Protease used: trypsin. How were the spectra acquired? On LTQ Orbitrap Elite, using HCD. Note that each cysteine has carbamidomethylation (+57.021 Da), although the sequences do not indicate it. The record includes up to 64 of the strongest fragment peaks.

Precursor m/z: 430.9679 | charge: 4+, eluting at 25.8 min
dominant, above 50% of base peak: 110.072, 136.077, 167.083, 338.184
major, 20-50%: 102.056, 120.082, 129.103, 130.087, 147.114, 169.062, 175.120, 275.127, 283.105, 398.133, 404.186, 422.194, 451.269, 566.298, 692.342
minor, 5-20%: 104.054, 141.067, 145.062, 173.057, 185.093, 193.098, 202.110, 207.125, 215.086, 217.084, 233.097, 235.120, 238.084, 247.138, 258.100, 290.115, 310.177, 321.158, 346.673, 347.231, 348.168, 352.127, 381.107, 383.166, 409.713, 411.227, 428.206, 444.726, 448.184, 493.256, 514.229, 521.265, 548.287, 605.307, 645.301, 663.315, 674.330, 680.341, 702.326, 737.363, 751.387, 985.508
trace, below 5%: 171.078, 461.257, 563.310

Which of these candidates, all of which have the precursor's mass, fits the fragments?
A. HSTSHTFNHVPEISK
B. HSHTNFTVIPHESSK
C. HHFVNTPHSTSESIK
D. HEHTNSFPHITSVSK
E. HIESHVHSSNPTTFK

Choose C, HHFVNTPHSTSESIK. b and y ions matched: 2 for A, 2 for B, 10 for C, 1 for D and 2 for E.

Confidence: 99%
Ion assignments:
- 110.072: imm H
- 275.127: b2
- 120.082: imm F
- 404.186: b3-H2O
- 147.114: y1
- 130.087: y1-NH3
- 129.103: y1-H2O
- 102.056: imm E
- 422.194: b3
- 751.387: y7
- 493.256: y9(2+)
- 444.726: y8(2+)
- 347.231: y3
- 985.508: y9
- 521.265: b4
- 563.310: y5